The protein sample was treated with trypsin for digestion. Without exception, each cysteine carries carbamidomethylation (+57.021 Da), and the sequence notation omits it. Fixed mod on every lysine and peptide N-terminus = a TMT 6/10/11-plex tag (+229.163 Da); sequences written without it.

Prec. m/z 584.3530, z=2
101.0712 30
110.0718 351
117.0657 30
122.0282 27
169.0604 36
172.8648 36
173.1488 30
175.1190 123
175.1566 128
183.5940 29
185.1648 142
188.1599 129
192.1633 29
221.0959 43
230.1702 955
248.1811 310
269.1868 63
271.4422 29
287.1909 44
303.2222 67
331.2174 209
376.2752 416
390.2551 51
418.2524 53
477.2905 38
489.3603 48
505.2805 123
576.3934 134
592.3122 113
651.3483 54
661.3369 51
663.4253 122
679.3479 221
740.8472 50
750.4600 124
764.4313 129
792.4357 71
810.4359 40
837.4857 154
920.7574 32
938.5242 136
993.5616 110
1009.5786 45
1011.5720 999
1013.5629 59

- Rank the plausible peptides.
  TSSSSIK
P(correct): 99%

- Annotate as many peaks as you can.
  m/z 376.28: y_1
m/z 489.36: y_2
m/z 576.39: y_3
m/z 663.43: y_4
m/z 750.46: y_5
m/z 837.49: y_6
m/z 331.22: b_1
m/z 418.25: b_2
m/z 505.28: b_3
m/z 592.31: b_4
m/z 679.35: b_5
m/z 792.44: b_6
m/z 661.34: b_5-H2O
m/z 303.22: a_1
m/z 390.26: a_2
m/z 477.29: a_3
m/z 651.35: a_5
m/z 764.43: a_6
m/z 230.17: intact tag

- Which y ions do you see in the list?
  y1, y2, y3, y4, y5 and y6.

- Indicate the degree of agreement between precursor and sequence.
  The expected m/z is 584.3529, making the error +0.2 ppm.

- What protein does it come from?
  Keratin, type I cytoskeletal 17 (KRT17, Q04695), residues 9 to 15.